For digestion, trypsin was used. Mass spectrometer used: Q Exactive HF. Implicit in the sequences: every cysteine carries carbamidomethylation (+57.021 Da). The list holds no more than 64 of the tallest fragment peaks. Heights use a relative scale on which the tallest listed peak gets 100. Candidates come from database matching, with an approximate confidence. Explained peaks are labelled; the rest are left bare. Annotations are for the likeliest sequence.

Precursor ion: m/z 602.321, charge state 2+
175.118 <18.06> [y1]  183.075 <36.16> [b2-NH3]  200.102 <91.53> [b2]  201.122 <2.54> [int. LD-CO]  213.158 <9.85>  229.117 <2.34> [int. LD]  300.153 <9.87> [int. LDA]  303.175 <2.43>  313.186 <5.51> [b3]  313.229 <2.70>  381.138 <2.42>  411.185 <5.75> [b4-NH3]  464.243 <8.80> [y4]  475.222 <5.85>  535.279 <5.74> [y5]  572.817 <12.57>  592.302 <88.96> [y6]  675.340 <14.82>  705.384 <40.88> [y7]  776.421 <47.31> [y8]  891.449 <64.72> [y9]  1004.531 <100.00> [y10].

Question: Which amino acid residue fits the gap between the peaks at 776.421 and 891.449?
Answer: The gap amounts to 115.028; the matching residue is aspartate (D) at residue mass 115.027.

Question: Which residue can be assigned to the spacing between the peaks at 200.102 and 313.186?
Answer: The match is leucine or isoleucine (L/I): gap 113.084, residue mass 113.084.

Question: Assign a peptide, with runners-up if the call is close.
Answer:
1. AQLDALGATSTR - 0.99

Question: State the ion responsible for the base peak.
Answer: Assignment for m/z 1004.531: y10, i.e. the last 10 residues (LDALGATSTR), charge 1+.

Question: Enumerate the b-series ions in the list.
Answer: b2 and b3.

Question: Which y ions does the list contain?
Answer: y1, y4, y5, y6, y7, y8, y9 and y10.

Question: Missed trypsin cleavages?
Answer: Zero missed sites.